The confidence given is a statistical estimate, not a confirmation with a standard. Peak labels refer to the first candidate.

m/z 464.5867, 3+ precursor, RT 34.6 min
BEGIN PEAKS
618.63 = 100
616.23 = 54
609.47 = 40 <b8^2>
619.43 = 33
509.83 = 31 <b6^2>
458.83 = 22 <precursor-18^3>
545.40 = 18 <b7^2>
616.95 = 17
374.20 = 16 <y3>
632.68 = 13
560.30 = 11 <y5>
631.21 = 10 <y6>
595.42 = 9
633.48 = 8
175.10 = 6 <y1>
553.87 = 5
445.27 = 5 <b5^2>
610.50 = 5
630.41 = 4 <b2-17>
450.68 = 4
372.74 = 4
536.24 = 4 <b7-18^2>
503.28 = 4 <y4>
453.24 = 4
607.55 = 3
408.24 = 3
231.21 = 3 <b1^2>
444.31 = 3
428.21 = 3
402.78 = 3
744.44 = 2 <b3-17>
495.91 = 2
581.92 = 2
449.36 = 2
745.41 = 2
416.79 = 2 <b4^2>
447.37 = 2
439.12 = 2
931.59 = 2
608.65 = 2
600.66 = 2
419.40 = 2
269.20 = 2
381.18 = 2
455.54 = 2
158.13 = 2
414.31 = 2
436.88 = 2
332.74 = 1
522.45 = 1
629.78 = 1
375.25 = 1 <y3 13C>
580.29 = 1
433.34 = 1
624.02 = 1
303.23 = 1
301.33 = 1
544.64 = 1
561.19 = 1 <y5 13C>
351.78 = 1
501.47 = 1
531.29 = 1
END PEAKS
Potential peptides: {"[TMTpro]-RWNAGEAQR": 0.99}
Modified residues: a TMTpro tag on the N-terminus | Monoisotopic mass: 1390.7390 Da | Cleavages seen: 7 of 8 | From protein: Aldehyde dehydrogenase (DEJ46_10850, A0A5P2ANV9) | Residues: 117-125 | Measured neutral mass: 1390.738 Da

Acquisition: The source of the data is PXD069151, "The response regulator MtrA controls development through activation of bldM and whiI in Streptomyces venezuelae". organism=Streptomyces venezuelae. Recorded for this sample: strain: NRRL B-65442; material: mycelium from agar colonies; time: 5 days; mixed channels: wild type and mtrA deletion, each on MYM agar and R2YE agar; genome: NZ_CP018074.1. The enzyme used for digestion was trypsin. Instrument = Orbitrap Eclipse; fragmentation = CID. Fragments were measured at unit resolution, so match them within 0.5 m/z.